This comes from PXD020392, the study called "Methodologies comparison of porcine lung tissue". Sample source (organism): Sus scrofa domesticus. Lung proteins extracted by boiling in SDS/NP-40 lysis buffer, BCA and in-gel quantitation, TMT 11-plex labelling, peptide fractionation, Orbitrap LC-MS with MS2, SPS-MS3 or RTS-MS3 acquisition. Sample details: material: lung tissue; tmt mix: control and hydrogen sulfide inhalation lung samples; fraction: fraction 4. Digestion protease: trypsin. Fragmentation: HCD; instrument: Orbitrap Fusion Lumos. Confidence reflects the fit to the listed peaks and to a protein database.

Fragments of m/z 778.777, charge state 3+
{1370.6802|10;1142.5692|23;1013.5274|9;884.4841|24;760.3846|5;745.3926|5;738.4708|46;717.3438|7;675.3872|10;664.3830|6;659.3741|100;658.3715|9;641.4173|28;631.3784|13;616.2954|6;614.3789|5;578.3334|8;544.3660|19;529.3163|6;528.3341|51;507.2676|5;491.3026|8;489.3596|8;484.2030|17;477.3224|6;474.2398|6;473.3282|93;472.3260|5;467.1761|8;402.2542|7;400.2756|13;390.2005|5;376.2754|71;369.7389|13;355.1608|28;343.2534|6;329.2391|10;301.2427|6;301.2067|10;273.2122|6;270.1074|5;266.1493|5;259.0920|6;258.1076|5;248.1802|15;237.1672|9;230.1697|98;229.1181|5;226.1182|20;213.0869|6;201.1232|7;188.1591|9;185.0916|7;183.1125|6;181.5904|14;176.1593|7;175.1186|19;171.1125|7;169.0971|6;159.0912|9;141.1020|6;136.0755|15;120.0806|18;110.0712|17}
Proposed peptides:
1. [TMT6plex]-VAQMPQEEVELLPPAPK[TMT6plex] (confident, 99%)
Mods: a TMT 6/10/11-plex tag on the N-terminus and a TMT 6/10/11-plex tag on K17
Molecular formula: C100[13C]8H178N22[15N]2O30S
Share of listed intensity explained: 71%
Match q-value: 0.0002
Fragment ions:
y1	376.2754
y2	473.3282
y2++	237.1672
y3	544.3660
y4	641.4173
y5	738.4708
y5++	369.7389
b1	329.2391
b2	400.2756
b3	528.3341
b4	659.3741
b6	884.4841
b7	1013.5274
b8	1142.5692
b10	1370.6802
a1	301.2427
a4	631.3784
internal PA-CO	141.1020
internal PA	169.0971
internal EV-CO	201.1232
internal PQ	226.1182
internal EV	229.1181
internal QE	258.1076
internal EE	259.0920
internal PPA	266.1493
internal PQE	355.1608
internal PQEE	484.2030
cleaved tag	230.1697